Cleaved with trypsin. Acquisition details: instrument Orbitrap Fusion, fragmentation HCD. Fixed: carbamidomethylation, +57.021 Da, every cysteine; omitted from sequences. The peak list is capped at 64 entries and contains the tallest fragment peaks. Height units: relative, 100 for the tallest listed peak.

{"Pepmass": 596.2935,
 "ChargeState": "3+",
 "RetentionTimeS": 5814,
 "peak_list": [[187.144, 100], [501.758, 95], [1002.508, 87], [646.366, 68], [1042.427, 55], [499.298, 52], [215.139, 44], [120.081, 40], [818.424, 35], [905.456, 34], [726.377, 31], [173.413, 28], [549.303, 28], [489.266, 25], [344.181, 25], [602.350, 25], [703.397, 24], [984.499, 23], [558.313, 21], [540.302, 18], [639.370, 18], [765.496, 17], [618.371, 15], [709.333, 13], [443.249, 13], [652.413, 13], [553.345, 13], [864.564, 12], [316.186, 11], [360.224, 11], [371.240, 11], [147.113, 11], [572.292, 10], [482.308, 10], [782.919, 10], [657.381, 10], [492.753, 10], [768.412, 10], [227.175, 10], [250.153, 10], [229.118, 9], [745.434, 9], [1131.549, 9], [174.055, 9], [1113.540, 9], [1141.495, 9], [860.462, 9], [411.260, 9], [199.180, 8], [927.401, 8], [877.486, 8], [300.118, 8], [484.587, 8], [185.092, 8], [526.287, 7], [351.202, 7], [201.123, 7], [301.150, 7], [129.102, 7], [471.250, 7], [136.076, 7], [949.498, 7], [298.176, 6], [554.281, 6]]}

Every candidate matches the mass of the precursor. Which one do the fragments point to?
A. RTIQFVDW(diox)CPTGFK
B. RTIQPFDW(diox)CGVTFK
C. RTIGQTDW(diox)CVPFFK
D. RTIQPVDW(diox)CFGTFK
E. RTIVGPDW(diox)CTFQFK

RTIQFVDW(diox)CPTGFK, option A. For the b and y ions, the match counts are 13 for A, 4 for B, 2 for C, 4 for D and 2 for E.

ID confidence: 90%
Explained peaks: {"b5": 646.366, "y8": 1042.427, "b4": 499.298, "Imm-F": 120.081, "y5": 549.303, "a5": 618.371, "y6": 709.333, "b3": 371.240, "y1": 147.113, "b4^2": 250.153, "b6": 745.434, "y9": 1141.495, "b7": 860.462, "y7": 927.401, "y3": 351.202, "y1-H2O": 129.102}